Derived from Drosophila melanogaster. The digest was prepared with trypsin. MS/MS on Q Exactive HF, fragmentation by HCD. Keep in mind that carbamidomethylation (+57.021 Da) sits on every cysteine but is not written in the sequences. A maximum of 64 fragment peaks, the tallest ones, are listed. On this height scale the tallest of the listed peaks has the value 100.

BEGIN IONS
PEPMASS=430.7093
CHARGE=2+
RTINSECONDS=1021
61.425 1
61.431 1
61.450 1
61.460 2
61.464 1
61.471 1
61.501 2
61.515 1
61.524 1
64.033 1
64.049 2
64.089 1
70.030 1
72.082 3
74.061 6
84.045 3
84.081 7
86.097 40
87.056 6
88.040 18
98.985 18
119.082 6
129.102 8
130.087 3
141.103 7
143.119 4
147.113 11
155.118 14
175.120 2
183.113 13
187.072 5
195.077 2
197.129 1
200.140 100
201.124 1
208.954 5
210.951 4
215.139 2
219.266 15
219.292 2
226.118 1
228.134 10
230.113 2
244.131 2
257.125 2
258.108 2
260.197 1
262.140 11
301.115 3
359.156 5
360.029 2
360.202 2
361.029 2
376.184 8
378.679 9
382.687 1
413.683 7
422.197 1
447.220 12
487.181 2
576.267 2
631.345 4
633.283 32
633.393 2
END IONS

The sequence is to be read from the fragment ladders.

Neutral mass 859.404 Da (precursor m/z 430.7093, 2+).

Reading the y ions from the C-terminus, with water plus a proton (19.018) as the start:
y1 147.113: +128.095 = K
y2 262.140: +115.027 = D
y3 376.184: +114.044 = N
y4 447.220: +71.036 = A
y5 576.267: +129.047 = E
y6 633.283: +57.016 = G
From the last y ion to the intact peptide (MH+): 227.13 = possibly A + R, or L/I + N, or Q + V (order not shown)

Putting the steps together: [gap 227.13]GEANDK. This is not a full sequence.

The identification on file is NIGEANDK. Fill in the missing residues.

The gap of 227.13 is NI, calculated 227.127.
Whole peptide: calculated 859.404 Da, measured 859.404.

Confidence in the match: very strong
Fragment assignments:
84.045	Imm-E-H2O
84.081	Imm-K-NH3
86.097	Imm-L/I
87.056	a1
88.040	Imm-D
129.102	y1-H2O
130.087	y1-NH3
147.113	y1
187.072	int. GE
200.140	a2
228.134	b2
244.131	y2-H2O
258.108	int. GEA
262.140	y2
301.115	int. AND
359.156	y3-NH3
376.184	y3
422.197	precursor-NH3²⁺
447.220	y4
576.267	y5
633.283	y6